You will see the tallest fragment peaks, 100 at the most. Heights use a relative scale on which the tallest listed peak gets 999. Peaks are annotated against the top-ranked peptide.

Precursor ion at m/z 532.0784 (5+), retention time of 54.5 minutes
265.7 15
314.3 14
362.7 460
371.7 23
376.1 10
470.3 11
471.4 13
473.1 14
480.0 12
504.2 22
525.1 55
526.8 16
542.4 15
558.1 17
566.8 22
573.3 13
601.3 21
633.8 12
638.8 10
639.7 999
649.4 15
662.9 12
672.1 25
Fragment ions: b(4)^2 = 362.7 | b(8)^2 = 566.8
Best hit: (+229.16)-DLHESSFSLSGSQIDDHVPK(+229.16) (0.90)
PTMs: a TMT 6/10/11-plex tag on the N-terminus and a TMT 6/10/11-plex tag on K20
Monoisotopic mass: 2655.3546 Da
Precursor mass error: +0.4 ppm
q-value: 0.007
Protein: Dihydropyrimidinase-related protein 5 (Dpysl5, Q9EQF6)
Order not shown by the fragments: D1-E4, S5-S8, L9-K20

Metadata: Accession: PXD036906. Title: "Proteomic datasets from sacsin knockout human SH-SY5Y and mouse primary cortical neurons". This one is from Mus musculus. The digest was prepared with trypsin. The spectra were recorded with CID fragmentation. Fragment masses are of low resolution, good to about 0.5 m/z.